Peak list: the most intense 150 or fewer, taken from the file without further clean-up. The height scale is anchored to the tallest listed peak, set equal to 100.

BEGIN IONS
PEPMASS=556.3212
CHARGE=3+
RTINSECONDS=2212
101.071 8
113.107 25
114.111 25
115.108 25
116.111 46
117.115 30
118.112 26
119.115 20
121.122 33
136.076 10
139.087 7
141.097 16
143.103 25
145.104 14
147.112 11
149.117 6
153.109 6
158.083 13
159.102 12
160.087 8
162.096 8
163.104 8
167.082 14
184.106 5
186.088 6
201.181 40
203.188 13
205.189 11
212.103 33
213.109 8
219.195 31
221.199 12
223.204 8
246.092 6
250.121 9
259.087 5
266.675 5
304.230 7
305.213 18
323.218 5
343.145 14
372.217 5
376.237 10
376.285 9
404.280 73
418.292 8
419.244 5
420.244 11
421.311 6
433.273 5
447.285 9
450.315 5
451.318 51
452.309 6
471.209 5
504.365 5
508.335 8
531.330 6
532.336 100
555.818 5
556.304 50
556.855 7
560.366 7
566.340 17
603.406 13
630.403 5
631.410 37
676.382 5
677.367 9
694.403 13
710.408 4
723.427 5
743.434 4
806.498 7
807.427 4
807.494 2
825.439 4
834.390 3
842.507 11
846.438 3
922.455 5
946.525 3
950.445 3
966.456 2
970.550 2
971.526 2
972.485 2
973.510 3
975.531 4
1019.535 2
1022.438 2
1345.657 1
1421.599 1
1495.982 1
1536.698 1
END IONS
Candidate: (+304.21)-VQVPNMQDK(+304.21) - very high
Elemental formula: C58[13C]14H123N19[15N]2O21S | Theoretical neutral mass: 1665.9333 Da | Matched intensity: 52% | Protein: Splicing factor 3A subunit 1 (SF3A1, Q15459) | Observed mass: 1665.942 Da
Peaks accounted for:
451.318  y1
566.340  y2
694.403  y3
825.439  y4
404.280  b1
532.336  b2
631.410  b3
842.507  b5
676.382  y3-H2O
677.367  y3-NH3
807.427  y4-H2O
922.455  y5-NH3
376.285  a1
603.406  a3
343.145  int. PNM
101.071  imm. Q
305.213  cleaved tag
113.107  tag reporter
114.111  tag reporter
115.108  tag reporter
116.111  tag reporter
117.115  tag reporter
118.112  tag reporter
119.115  tag reporter
121.122  tag reporter

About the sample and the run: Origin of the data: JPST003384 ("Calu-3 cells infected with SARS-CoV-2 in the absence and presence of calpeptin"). The sample was taken from Homo sapiens. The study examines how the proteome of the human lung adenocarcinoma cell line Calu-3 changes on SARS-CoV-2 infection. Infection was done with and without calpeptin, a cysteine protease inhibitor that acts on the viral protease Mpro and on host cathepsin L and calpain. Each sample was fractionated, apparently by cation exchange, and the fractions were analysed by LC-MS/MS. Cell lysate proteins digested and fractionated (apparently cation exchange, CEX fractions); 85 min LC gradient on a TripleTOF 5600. Recorded for this sample: strain: Calu-3; material: cells. Peptides were generated by digestion with trypsin. Instrument of acquisition: TripleTOF 5600.